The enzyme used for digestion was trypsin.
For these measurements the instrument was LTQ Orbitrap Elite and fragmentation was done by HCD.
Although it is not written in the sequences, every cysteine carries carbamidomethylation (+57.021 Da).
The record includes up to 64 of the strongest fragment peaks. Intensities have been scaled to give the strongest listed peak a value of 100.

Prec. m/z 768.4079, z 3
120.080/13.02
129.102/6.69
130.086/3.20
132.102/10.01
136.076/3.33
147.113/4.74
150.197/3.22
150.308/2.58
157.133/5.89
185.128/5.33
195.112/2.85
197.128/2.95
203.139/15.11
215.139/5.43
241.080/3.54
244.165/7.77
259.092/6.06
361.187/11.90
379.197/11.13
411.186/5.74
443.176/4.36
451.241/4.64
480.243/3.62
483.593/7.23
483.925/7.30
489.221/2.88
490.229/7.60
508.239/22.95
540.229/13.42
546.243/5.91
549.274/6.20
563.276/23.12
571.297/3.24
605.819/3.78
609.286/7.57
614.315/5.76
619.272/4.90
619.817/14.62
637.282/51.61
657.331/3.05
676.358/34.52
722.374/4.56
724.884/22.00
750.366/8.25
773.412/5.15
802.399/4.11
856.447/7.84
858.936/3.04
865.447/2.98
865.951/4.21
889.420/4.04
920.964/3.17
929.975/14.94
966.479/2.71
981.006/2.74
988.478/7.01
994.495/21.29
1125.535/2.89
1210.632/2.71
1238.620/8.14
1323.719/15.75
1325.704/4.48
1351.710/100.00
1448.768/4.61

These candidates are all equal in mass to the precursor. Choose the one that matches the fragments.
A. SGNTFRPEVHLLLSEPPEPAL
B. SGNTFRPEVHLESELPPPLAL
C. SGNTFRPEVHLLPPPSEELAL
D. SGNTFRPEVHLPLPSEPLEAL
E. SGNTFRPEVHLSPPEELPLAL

C
Matches among the b and y ions: 10 for A, 9 for B, 16 for C, 12 for D and 9 for E.

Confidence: 0.99
Peak annotations: F immonium (120.080), y1 (132.102), y2-H2O (185.128), internal PP (195.112), y2 (203.139), internal EE-H2O (241.080), internal EE (259.092), internal PPPS (379.197), internal PPSE (411.186), internal PSEE (443.176), internal PPPSE (508.239), internal PPSEE (540.229), b10 2+ (563.276), b11 2+ (619.817), internal PPPSEE (637.282), b12 2+ (676.358), b13 2+ (724.884), b14 2+ (773.412), b16-H2O 2+ (856.447), b16 2+ (865.447), b16 2+ isotope (865.951), b8 (889.420), b17-H2O 2+ (920.964), b17 2+ (929.975), b9 (988.478), b18 2+ (994.495), b10 (1125.535), a11 (1210.632), b11 (1238.620), a12 (1323.719), b12 (1351.710), b13 (1448.768)